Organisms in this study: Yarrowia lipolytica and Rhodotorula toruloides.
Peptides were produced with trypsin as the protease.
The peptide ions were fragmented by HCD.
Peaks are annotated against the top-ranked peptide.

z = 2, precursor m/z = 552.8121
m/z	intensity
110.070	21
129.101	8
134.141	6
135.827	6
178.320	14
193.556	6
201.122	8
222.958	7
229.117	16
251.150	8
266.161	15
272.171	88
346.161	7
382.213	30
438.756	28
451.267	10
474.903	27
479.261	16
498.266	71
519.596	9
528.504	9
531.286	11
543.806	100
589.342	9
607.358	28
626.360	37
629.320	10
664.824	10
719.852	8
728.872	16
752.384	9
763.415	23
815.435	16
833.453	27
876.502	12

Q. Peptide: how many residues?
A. Number of residues: 9.

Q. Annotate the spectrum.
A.
ion	m/z
y2 +PR	272.171
y4 +PE	498.266
y5 +K	626.360
y6 +H	763.415
y6^2+	382.213
y7 +L	876.502
y7^2+	438.756
b2 +EV	229.117
b4 +LH	479.261
b5 +K	607.358
b7 +PE	833.453
b5-H2O	589.342
b7-H2O	815.435
a2	201.122
a4	451.267
parent-H2O^2+	543.806
int. LH	251.150
int. HK	266.161
immonium H	110.070

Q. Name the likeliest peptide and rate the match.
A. EVLHKPEPR
Reliability: 99%

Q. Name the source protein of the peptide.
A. Phosphatidylethanolamine-binding protein PEBP (AAT19DRAFT_8718, A0A2T0AI50, Rhodotorula toruloides), residues 347 to 355.